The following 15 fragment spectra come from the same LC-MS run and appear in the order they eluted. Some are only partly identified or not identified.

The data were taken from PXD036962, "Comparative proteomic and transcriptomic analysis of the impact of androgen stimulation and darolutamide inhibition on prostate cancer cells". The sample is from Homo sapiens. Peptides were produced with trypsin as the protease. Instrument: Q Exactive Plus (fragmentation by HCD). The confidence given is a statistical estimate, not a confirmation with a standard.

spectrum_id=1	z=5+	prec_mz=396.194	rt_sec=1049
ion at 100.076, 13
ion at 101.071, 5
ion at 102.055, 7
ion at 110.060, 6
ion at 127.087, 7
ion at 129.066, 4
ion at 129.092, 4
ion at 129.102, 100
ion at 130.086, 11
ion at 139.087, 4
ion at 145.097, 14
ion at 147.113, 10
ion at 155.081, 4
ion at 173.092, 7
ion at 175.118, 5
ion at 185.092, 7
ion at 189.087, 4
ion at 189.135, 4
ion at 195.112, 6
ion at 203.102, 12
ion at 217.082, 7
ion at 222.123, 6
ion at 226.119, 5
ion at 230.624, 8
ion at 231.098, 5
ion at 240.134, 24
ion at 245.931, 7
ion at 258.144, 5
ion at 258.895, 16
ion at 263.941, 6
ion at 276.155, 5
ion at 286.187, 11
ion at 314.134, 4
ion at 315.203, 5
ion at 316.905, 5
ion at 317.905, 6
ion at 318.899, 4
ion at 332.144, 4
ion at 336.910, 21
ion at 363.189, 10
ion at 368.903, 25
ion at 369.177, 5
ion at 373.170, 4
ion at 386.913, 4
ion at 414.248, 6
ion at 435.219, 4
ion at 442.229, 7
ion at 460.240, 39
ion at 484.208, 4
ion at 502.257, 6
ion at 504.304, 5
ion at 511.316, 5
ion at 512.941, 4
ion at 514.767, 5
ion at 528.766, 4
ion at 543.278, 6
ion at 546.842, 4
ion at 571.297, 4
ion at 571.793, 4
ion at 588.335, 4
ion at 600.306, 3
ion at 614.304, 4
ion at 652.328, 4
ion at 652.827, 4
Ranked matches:
- ATEKEN(+0.98)GDKSEAQKPSEK (0.90)
Elemental formula: C80H133N23O35
Observed mass: 1975.934 Da
Interpreted peaks: immonium Q 101.071, immonium E 102.055, y_1-18 129.102, y_1-17 130.086, a_2 145.097, y_1 147.113, b_2-18 155.081, b_2 173.092, y_4^2 230.624, y_2-18 258.144, y_2 276.155, internal PSE 314.134, y_3 363.189, internal KEN(+0.98) 373.170, y_12^3 435.219, y_4-18 442.229, y_4 460.240, y_9^2 502.257, y_5 588.335, y_12^2 652.328, y_12^2+i 652.827

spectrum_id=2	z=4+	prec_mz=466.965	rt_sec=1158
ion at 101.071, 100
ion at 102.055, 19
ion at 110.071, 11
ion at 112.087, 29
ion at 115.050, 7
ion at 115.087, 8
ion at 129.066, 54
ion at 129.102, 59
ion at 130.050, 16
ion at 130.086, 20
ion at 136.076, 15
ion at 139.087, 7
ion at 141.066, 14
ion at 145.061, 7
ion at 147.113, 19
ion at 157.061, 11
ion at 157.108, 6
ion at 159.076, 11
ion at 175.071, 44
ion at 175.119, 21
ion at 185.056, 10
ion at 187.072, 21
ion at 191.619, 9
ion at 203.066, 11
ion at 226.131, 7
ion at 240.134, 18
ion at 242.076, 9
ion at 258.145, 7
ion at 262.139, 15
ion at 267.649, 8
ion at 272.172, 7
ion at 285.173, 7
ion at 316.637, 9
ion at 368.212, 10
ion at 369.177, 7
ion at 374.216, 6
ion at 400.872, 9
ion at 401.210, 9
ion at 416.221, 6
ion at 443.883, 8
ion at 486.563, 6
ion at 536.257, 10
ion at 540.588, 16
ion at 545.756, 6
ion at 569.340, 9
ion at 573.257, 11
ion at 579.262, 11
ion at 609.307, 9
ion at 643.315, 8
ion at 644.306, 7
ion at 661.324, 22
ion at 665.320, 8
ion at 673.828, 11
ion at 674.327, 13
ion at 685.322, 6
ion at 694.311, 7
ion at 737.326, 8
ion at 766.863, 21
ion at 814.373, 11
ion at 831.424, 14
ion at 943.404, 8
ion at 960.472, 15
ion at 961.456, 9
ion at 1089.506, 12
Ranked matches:
- GADSGEEKEEGINREDK isolated at M+2 (0.99)
Elemental formula: C73H119N23O34
Observed mass: 1863.831 Da (M+2 peak)
Interpreted peaks: a_2 101.071, immonium E 102.055, immonium R-17 112.087, b_2 129.066, y_1-18 129.102, y_1-17 130.086, y_1 147.113, y_2 262.139, y_7^2 416.221, y_9-18^2 536.257, y_14^3 540.588, y_10^2 609.307, y_5-18 643.315, y_5-17 644.306, y_5 661.324, y_11-17^2 665.320, y_11^2 673.828, y_11^2+i 674.327, y_13^2 766.863, y_7 831.424, y_8 960.472, y_9 1089.506

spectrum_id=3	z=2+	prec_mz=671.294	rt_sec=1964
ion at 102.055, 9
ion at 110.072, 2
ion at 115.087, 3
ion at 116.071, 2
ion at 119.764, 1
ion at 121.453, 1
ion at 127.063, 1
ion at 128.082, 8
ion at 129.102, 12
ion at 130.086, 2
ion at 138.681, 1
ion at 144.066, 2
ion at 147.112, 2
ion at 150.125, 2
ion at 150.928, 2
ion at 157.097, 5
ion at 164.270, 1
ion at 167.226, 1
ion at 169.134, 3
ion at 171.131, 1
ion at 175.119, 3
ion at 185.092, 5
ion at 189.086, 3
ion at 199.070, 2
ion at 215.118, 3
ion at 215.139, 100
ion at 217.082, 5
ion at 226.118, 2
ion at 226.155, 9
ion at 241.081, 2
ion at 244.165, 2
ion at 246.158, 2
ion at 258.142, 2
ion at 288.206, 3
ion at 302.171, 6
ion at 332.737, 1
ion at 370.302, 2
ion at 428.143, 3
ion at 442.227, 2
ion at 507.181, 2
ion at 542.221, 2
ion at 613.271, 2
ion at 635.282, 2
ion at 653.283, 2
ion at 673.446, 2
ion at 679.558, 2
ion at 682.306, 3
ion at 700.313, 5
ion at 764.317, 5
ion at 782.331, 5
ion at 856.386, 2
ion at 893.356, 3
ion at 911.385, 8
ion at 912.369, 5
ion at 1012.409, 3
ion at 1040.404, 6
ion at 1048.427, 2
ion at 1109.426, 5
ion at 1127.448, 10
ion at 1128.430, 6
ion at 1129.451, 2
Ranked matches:
- DTD(-18.01)GGPKEEESPV (0.70)
Observed mass: 1340.573 Da
Interpreted peaks: immonium E 102.055, internal SP-28 157.097, internal SP 185.092, a_2 189.086, b_2-18 199.070, y_2 215.139, b_2 217.082, internal PK 226.155, y_3 302.171, b_5 428.143, b_6-18 507.181, b_7-18 635.282, b_7 653.283, internal PKEEES 700.313, b_8-18 764.317, b_8 782.331, b_9-18 893.356, b_11 1127.448

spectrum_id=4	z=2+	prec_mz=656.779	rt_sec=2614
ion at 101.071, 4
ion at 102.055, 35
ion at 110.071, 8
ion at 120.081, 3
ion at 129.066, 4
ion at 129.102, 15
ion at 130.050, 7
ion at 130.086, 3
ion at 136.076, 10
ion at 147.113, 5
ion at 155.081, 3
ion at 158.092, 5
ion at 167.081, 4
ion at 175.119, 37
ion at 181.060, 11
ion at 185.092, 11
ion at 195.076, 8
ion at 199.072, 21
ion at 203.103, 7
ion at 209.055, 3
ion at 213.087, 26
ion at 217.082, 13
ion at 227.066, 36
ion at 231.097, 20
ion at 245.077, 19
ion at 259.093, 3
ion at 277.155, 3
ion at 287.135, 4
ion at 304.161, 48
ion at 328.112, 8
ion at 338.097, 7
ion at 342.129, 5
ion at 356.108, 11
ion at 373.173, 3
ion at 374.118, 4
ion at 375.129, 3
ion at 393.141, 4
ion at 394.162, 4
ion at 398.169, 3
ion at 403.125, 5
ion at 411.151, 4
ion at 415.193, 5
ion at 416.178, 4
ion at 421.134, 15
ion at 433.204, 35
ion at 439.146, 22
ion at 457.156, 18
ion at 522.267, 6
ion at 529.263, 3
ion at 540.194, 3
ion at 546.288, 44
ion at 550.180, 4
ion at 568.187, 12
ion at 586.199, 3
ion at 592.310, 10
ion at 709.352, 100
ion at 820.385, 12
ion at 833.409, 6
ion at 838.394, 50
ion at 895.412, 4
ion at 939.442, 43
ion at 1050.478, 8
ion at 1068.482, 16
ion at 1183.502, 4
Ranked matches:
- EDQ(+0.98)TEYLEER (0.99)
Elemental formula: C54H81N13O25
Observed mass: 1311.543 Da
Interpreted peaks: a_1 102.055, immonium Y 136.076, y_1-17 158.092, y_1 175.119, internal Q(+0.98)T-28 203.103, internal Q(+0.98)T-18 213.087, a_2 217.082, b_2-18 227.066, internal Q(+0.98)T 231.097, b_2 245.077, internal EE 259.093, internal YL 277.155, y_2-17 287.135, y_2 304.161, b_3-18 356.108, b_3 374.118, internal TEY 394.162, y_3-18 415.193, y_3-17 416.178, y_3 433.204, b_4-18 457.156, y_4-17 529.263, y_4 546.288, b_5-18 586.199, y_5 709.352, y_6-18 820.385, y_6 838.394, y_7 939.442, y_8-18 1050.478, y_8 1068.482, y_9 1183.502

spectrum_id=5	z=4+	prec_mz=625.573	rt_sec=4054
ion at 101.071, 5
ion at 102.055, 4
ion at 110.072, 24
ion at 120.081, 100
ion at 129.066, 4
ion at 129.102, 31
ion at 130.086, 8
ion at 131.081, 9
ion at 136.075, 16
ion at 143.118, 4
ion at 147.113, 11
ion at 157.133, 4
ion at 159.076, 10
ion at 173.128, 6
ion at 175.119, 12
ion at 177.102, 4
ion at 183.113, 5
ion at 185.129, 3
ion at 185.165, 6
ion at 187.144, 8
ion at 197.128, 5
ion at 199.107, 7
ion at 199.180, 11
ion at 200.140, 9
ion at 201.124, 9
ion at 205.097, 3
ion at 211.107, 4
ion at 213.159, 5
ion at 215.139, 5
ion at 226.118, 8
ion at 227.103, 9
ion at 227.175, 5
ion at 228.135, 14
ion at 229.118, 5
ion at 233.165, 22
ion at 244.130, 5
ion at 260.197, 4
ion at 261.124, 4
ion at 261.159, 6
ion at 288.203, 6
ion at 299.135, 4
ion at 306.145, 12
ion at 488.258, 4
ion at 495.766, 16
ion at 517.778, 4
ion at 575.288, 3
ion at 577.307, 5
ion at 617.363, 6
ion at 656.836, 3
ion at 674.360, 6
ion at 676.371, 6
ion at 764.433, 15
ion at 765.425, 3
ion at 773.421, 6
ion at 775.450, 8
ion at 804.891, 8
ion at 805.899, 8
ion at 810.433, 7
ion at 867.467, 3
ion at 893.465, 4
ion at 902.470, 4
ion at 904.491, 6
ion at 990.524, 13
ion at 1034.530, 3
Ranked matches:
- TGFINLDKPSNPSSHEVVAW(+31.99)IR (0.40)
Observed mass: 2498.263 Da
Interpreted peaks: immonium E 102.055, immonium H 110.072, immonium F 120.081, a_2 131.081, b_2 159.076, y_1 175.119, y_2 288.203, internal PSN 299.135, b_3 306.145, y_3-18 488.258, y_4 577.307, y_11^2 656.836, y_5 676.371, y_6 775.450, y_14^2 805.899, y_7 904.491

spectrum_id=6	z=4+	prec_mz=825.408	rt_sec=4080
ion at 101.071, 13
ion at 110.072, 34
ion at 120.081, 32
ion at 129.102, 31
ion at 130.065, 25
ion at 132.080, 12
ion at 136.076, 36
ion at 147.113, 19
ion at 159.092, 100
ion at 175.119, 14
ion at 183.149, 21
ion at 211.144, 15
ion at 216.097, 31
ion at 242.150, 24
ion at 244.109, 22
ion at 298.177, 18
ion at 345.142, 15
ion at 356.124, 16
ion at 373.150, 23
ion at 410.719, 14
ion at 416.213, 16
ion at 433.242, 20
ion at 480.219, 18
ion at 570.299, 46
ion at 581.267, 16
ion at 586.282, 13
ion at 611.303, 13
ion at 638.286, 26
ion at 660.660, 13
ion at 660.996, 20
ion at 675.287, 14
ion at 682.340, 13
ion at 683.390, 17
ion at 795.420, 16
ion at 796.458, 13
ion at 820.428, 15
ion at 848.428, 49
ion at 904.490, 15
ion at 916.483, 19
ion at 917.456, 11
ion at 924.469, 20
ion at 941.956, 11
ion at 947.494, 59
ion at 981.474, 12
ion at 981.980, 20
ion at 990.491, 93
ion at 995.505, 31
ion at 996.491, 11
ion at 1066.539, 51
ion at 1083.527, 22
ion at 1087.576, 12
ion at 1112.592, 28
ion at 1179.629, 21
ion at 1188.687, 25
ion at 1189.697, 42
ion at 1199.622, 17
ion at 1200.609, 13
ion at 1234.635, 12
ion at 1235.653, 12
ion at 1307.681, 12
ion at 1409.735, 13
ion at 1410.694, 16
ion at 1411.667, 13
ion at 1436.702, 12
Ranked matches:
- VDHQTGPIVWGEPGTN(-17.03)GQHAFYQLIHQGTK (0.55)
- VDHQTGPIVWGEPGTNGQ(-17.03)HAFYQLIHQGTK (0.15)
Localization is not certain.
Observed mass: 3297.603 Da
Interpreted peaks (best match): immonium Q 101.071, immonium H 110.072, immonium F 120.081, y_1-18 129.102, immonium Y 136.076, y_1 147.113, immonium W 159.092, internal PI-28 183.149, internal PI 211.144, internal QL 242.150, internal WG 244.109, internal WGE 373.150, y_4-17 416.213, y_4 433.242, b_4 480.219, y_5 570.299, b_5 581.267, b_6 638.286, y_18^3 660.660, y_18^3+i 660.996, y_6 683.390, y_7 796.458, a_8 820.428, b_8 848.428, y_17^2 941.956, b_9 947.494, y_18-18^2 981.474, y_18-17^2 981.980, y_18^2 990.491, y_20^2 1083.527, y_9 1087.576, y_10 1234.635

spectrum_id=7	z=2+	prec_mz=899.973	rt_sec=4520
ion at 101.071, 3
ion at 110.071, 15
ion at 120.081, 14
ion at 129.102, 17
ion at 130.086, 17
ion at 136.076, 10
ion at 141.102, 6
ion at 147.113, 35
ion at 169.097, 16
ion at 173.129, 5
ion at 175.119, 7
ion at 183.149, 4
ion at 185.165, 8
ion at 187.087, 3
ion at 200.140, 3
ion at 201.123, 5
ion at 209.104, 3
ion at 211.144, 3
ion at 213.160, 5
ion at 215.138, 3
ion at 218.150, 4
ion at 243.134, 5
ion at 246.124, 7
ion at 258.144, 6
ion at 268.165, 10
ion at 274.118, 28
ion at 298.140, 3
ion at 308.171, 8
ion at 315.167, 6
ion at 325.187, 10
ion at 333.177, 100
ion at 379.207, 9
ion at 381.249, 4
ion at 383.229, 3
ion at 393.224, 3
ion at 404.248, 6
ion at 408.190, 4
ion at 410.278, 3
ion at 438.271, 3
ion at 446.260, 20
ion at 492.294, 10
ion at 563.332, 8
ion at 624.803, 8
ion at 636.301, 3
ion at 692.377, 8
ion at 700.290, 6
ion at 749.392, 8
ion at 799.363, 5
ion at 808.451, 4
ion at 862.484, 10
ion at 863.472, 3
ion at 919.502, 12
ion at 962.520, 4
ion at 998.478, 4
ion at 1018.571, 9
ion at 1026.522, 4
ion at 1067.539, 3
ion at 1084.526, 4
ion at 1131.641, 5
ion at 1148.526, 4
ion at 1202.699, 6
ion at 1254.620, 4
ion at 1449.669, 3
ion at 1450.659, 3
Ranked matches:
- VAHALAEGLGVIAC(+47.98)IGEK (0.90)
Elemental formula: C77H131N21O26S
Observed mass: 1797.931 Da
Interpreted peaks: immonium H 110.071, y_1-18 129.102, y_1-17 130.086, y_1 147.113, internal VI-28 185.165, internal AH 209.104, internal VI 213.160, y_2-18 258.144, b_3 308.171, y_3-18 315.167, y_3 333.177, b_4 379.207, internal AHAL 393.224, y_4 446.260, b_5 492.294, b_6 563.332, b_7 692.377, b_8 749.392, b_9 862.484, b_10 919.502, b_11 1018.571, b_12 1131.641, b_13 1202.699

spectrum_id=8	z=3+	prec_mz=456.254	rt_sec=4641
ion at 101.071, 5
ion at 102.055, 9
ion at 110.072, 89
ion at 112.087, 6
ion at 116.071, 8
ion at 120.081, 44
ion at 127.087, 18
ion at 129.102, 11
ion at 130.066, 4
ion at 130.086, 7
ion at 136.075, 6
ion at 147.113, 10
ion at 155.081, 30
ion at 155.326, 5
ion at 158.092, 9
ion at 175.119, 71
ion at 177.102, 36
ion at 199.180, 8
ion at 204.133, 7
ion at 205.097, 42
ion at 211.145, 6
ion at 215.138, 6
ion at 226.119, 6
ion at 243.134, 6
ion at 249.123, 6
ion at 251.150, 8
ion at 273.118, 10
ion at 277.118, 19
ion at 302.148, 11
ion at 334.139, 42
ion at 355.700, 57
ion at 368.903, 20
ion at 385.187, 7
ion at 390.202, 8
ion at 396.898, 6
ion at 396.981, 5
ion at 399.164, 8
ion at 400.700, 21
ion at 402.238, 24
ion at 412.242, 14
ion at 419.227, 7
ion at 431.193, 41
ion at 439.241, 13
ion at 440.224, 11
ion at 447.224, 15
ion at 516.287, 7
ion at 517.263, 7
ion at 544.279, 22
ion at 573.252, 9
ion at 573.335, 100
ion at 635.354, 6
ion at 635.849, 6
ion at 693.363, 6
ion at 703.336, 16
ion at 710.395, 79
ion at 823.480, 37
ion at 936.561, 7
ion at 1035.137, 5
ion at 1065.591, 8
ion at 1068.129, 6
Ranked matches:
- PGFEIIHGLLDR (0.99)
Elemental formula: C63H99N17O17
Observed mass: 1365.740 Da
Interpreted peaks: immonium E 102.055, immonium H 110.072, immonium R-17 112.087, immonium F 120.081, a_2 127.087, b_2 155.081, y_1-17 158.092, y_1 175.119, internal GF-28 177.102, internal GF 205.097, internal EI-28 215.138, internal EI 243.134, internal FE-28 249.123, internal IH 251.150, y_2-17 273.118, internal FE 277.118, b_3 302.148, internal GFE 334.139, y_6^2 355.700, internal FEI 390.202, y_7^2 412.242, b_4 431.193, internal GFEI 447.224, b_5 544.279, y_5 573.335, y_11^2 635.354, y_6-17 693.363, y_6 710.395, y_7 823.480, y_8 936.561, y_9 1065.591

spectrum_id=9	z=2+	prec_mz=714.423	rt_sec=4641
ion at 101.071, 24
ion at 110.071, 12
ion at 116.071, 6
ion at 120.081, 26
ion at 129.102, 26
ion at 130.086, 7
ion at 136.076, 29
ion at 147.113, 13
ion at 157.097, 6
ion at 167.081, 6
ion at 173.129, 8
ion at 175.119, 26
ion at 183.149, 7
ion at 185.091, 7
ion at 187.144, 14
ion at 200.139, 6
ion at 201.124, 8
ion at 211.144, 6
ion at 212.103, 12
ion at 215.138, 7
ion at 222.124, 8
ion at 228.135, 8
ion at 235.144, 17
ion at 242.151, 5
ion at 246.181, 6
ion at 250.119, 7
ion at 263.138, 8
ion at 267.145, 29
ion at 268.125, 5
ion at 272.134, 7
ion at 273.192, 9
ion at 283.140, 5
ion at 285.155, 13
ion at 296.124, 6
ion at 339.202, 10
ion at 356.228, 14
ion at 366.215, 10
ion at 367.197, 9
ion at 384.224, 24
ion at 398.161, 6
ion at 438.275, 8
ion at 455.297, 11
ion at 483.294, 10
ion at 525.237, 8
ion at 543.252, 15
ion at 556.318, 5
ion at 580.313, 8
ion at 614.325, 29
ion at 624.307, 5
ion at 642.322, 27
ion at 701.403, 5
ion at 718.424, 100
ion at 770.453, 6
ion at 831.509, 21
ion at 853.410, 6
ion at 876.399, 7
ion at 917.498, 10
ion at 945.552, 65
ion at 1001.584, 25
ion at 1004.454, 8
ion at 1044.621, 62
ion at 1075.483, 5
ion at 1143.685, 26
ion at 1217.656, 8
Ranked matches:
- (+27.99)-KQVVNIPSFIVR (0.75)
- K(+27.99)QVVNIPSFIVR (0.05)
Localization is not certain.
Observed mass: 1426.831 Da
Interpreted peaks (best match): immonium Q 101.071, immonium F 120.081, a_1 129.102, b_1 157.097, internal PS-18 167.081, y_1 175.119, internal IP-28 183.149, internal PS 185.091, internal QV-28 200.139, internal IP 211.144, internal QV 228.135, b_2-18 267.145, b_2 285.155, a_3 356.228, b_3-18 366.215, b_3-17 367.197, b_3 384.224, a_4 455.297, b_4 483.294, b_5-17 580.313, y_6-17 701.403, y_6 718.424, y_7 831.509, y_8 945.552, y_9 1044.621, y_10 1143.685

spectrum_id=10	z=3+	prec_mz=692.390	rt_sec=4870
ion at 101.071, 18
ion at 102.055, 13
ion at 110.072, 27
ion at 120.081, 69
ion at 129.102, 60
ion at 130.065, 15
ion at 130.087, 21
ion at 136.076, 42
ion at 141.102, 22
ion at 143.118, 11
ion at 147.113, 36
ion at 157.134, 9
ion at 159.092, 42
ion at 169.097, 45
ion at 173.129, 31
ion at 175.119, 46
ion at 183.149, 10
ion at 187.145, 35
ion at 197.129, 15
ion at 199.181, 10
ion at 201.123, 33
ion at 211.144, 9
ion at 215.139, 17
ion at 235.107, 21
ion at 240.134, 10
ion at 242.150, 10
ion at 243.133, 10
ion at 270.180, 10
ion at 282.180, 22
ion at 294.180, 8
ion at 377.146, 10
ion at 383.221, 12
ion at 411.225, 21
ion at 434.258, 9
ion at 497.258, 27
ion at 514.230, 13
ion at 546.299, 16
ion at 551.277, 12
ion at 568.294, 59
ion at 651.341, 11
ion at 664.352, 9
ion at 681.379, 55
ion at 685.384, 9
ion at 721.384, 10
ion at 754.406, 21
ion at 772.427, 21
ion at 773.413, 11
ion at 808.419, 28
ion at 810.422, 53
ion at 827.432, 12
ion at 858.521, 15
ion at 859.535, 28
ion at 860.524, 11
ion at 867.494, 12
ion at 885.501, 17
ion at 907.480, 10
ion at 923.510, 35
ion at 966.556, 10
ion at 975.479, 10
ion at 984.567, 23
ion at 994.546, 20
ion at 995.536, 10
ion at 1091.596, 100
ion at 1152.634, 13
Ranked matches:
- (+27.99)-KISSIQSIVPALEIANAHR (0.25)
- KIS(+27.99)SIQSIVPALEIANAHR (0.25)
- KISS(+27.99)IQSIVPALEIANAHR (0.25)
Localization is not certain.
Observed mass: 2074.148 Da
Interpreted peaks (best match): immonium Q 101.071, immonium E 102.055, immonium H 110.072, a_1 129.102, internal PA-28 141.102, internal PA 169.097, internal IS-28 173.129, y_1 175.119, internal VP 197.129, internal IS 201.123, internal LE-28 215.139, internal IQ 242.150, internal LE 243.133, b_2 270.180, internal PAL 282.180, y_3 383.221, internal PALE 411.225, b_8-18^2 434.258, y_4 497.258, y_10^2 546.299, y_5-17 551.277, y_5 568.294, y_6-17 664.352, y_6 681.379, b_6 685.384, b_7-18 754.406, b_7 772.427, y_7 810.422, b_8-18 867.494, b_8 885.501, y_8 923.510, b_9-18 966.556, b_9 984.567, y_9 994.546, y_10 1091.596

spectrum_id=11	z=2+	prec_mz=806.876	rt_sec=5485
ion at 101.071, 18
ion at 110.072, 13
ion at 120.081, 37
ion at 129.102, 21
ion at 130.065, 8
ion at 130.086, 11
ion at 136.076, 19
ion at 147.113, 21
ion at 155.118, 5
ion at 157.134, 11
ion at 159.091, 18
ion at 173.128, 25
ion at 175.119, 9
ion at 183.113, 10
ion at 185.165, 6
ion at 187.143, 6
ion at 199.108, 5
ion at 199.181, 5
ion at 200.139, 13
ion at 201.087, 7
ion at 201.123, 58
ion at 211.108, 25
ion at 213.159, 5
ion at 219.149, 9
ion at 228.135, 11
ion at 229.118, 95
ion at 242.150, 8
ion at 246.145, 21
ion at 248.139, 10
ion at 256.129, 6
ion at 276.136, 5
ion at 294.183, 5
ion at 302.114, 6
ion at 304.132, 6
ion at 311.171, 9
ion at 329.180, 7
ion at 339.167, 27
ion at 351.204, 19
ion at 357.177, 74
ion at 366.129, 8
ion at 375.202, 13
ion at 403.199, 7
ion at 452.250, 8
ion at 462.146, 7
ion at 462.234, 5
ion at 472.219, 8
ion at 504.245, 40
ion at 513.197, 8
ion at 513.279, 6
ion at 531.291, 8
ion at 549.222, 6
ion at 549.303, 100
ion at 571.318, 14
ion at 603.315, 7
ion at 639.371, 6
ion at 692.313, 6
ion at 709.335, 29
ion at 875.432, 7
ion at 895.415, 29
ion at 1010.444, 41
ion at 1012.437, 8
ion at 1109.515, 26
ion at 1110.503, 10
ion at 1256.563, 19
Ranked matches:
- (+27.99)-SIQFVDWC(+57.02)PTGFK (0.90)
Elemental formula: C75H105N17O21S
Observed mass: 1611.737 Da
Interpreted peaks: immonium Q 101.071, immonium F 120.081, y_1-18 129.102, y_1-17 130.086, y_1 147.113, immonium W 159.091, internal PT 199.108, a_2 201.123, b_2-18 211.108, b_2 229.118, internal IQ 242.150, internal QF-28 248.139, internal PTG 256.129, internal QF 276.136, y_2 294.183, internal DW 302.114, a_3 329.180, b_3-18 339.167, y_3 351.204, b_3 357.177, internal QFV 375.202, internal PTGF 403.199, y_4 452.250, internal DWC(+57.02) 462.146, b_4 504.245, y_5-18 531.291, y_5 549.303, b_5 603.315, y_6-17 692.313, y_6 709.335, y_7 895.415, y_8 1010.444, y_9 1109.515

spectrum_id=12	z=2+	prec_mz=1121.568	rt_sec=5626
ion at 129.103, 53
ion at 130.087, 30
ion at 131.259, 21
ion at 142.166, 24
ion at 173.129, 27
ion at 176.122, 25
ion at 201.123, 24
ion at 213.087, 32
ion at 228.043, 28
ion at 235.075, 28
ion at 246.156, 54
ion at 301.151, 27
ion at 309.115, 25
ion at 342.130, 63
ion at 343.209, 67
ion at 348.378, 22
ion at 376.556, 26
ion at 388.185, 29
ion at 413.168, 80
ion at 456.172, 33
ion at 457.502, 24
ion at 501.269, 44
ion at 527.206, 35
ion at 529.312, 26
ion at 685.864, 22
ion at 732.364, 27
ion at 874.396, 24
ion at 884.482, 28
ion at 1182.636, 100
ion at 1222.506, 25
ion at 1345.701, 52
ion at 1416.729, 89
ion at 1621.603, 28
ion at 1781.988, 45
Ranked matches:
- SINPDEAVAYGAAVQAAILSGD(-18.01)K (0.35)
Observed mass: 2241.121 Da
Interpreted peaks: y_1-18 129.103, y_1-17 130.087, a_2 173.129, b_2 201.123, y_3 301.151, internal PDE 342.130, y_4 388.185, internal PDEA 413.168, internal NPDE 456.172, y_5 501.269, y_9 884.482, y_13 1182.636, y_14 1345.701, y_15 1416.729

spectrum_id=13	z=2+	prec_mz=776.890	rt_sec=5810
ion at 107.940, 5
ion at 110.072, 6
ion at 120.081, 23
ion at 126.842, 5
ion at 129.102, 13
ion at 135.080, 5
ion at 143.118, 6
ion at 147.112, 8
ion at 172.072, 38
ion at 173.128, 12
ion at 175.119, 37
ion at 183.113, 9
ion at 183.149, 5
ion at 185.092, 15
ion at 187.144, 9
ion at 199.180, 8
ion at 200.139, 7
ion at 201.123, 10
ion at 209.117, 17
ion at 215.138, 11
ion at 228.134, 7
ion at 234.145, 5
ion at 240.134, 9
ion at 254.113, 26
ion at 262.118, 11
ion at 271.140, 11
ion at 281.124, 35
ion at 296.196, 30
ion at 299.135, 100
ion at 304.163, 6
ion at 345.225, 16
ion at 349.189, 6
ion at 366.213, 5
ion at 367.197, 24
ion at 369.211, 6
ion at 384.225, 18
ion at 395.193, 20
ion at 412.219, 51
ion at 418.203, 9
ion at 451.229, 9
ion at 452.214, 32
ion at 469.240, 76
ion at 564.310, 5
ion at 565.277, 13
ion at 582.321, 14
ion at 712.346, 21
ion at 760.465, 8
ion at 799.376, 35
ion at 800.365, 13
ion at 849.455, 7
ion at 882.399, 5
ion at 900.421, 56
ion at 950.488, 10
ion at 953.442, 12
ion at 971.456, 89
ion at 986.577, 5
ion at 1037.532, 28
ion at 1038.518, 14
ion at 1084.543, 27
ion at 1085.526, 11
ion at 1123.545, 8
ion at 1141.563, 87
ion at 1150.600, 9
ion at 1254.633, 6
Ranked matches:
- (+27.99)-VGNLGLATSFFNER (0.80)
Observed mass: 1551.765 Da
Interpreted peaks: immonium F 120.081, internal GN 172.072, y_1 175.119, b_2 185.092, internal NL-28 200.139, internal NL 228.134, internal FN 262.118, a_3 271.140, b_3-18 281.124, b_3 299.135, y_2 304.163, a_4 384.225, b_4-17 395.193, b_4 412.219, y_3 418.203, b_5-18 451.229, b_5-17 452.214, b_5 469.240, b_6-18 564.310, y_4 565.277, b_6 582.321, y_5 712.346, y_6 799.376, y_7 900.421, y_8-18 953.442, y_8 971.456, y_9 1084.543, y_10-18 1123.545, y_10 1141.563, y_11 1254.633

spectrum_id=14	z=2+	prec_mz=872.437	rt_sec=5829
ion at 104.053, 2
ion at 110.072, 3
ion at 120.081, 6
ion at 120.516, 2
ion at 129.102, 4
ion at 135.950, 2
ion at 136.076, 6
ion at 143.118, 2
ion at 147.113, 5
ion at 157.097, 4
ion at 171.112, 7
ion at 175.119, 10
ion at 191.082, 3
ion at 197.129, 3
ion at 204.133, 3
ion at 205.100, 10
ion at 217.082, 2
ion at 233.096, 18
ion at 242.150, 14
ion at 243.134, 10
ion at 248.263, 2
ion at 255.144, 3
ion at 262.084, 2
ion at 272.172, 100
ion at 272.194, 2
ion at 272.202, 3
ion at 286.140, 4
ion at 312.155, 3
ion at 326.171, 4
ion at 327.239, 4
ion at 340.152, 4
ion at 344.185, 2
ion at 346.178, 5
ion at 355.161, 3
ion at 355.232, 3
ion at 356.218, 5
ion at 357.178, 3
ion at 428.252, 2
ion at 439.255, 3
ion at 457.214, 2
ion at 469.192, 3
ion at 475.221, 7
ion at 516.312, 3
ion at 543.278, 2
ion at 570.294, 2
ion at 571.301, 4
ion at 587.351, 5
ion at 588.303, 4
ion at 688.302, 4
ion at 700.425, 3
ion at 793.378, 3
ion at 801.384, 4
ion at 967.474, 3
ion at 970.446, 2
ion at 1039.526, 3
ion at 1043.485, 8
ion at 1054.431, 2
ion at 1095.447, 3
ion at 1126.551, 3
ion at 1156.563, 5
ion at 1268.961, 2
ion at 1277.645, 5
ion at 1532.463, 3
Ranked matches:
- TMLELINQLD(-18.01)GFDPR (0.45)
- TMLELINQLDGFD(-18.01)PR (0.45)
Localization is not certain.
Observed mass: 1742.859 Da
Interpreted peaks (best match): immonium M 104.053, immonium F 120.081, y_1 175.119, a_2 205.100, b_2 233.096, internal QL 242.150, internal LE 243.134, y_2-17 255.144, y_2 272.172, b_3 346.178, internal LEL 356.218, b_4-18 457.214, b_4 475.221, b_5-18 570.294, b_5 588.303, y_6 688.302, y_7 801.384, y_9 1043.485, y_10 1156.563

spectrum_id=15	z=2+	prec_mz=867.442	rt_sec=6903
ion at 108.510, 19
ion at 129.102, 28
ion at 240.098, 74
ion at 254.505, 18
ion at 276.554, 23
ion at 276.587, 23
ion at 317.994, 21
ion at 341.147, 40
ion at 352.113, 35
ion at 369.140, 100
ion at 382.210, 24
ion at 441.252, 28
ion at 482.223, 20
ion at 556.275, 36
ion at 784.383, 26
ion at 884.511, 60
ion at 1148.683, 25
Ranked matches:
- (+27.99)-NPELQNLLLDDFFK (0.35)
Observed mass: 1732.869 Da
Interpreted peaks: y_1-18 129.102, b_2 240.098, a_3 341.147, b_3-17 352.113, b_3 369.140, y_3 441.252, b_4 482.223, y_4 556.275, y_6 784.383